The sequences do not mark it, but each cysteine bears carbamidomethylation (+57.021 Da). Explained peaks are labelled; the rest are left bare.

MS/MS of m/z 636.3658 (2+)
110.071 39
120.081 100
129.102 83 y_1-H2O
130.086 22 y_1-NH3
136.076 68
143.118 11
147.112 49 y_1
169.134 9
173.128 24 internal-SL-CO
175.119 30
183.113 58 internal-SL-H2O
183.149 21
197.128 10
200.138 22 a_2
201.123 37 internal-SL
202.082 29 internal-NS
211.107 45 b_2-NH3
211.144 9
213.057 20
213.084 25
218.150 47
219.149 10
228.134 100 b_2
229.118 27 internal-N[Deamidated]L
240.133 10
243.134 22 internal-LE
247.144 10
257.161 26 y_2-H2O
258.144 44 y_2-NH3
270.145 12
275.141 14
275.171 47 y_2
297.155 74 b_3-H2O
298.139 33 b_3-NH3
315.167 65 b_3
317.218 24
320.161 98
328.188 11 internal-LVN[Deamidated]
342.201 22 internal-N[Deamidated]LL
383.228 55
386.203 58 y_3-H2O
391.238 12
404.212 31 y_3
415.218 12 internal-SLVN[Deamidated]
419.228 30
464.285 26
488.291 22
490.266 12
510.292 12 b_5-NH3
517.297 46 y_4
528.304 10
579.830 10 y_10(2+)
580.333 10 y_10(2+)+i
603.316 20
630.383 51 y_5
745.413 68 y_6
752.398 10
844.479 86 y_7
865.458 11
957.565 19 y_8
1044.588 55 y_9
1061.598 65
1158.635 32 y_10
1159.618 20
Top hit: INSLVN[Deamidated]LLEQK [firm, 99%]
Modified residues: deamidation on N6
Chemical formula: C56H98N14O19
Precursor mass error: +3.0 ppm
Cleavages seen: 10 of 10
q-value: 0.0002
Species: Dreissena polymorpha

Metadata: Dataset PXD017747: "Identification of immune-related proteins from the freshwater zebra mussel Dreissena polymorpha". Organism of origin: Dreissena polymorpha. The peptides result from digestion with trypsin. Instrument | Q Exactive HF.